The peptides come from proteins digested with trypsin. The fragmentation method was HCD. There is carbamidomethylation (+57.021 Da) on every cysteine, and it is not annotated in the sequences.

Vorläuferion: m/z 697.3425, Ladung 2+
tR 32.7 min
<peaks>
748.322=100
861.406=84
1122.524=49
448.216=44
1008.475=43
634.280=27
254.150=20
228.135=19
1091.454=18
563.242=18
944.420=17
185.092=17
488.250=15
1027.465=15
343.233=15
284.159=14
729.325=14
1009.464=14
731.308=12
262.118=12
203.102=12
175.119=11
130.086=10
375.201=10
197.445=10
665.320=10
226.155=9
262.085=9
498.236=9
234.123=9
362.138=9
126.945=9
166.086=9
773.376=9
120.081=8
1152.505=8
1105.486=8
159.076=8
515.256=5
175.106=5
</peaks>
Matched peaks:
m/z 175.119: y1
m/z 448.216: y4
m/z 563.242: y5
m/z 634.280: y6
m/z 748.322: y7
m/z 861.406: y8
m/z 1008.475: y9
m/z 1122.524: y10
m/z 159.076: b2
m/z 1105.486: y10-17
m/z 254.150: b3-18
m/z 228.135: internal-IN
m/z 234.123: internal-NF-28
m/z 262.118: internal-NF
m/z 375.201: internal-INF
m/z 120.081: imm. F
Suggested sequence: GTINFINADGSER [99%]
PTMs: none
Theoretical neutral mass: 1392.6634 Da
Precursor neutral mass: 1392.670 Da